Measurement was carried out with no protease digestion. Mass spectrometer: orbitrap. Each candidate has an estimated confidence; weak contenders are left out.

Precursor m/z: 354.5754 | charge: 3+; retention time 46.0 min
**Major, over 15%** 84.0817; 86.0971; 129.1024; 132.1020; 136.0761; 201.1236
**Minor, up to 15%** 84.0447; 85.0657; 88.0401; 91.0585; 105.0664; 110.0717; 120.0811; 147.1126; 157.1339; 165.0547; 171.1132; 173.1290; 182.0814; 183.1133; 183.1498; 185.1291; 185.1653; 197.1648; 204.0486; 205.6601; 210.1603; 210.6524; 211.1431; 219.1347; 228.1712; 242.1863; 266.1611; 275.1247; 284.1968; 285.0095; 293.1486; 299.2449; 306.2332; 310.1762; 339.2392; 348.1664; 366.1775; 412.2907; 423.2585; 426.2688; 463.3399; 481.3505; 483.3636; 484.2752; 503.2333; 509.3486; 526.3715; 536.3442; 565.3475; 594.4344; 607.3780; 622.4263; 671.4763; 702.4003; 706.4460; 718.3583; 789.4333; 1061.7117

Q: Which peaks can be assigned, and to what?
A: 182.0814 = y1, 310.1762 = y2, 423.2585 = y3, 536.3442 = y4, 607.3780 = y5, 706.4460 = y6, 228.1712 = b2, 526.3715 = b5, 293.1486 = y2-NH3, 210.1603 = b2-H2O, 211.1431 = b2-NH3, 339.2392 = b3-NH3, 509.3486 = b5-NH3, 622.4263 = b6-NH3, 1061.7117 = p, 284.1968 = internal VAI, 412.2907 = internal KVAI, 84.0817 = immonium K-NH3, 86.0971 = immonium L/I, 136.0761 = immonium Y

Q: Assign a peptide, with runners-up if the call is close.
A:
- KVKVAILKY, almost certain

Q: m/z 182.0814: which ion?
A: The annotation at m/z 182.0814 is y1, which stands for the last residue (Y), charge 1+.

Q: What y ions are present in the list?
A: y1, y2, y3, y4, y5 and y6.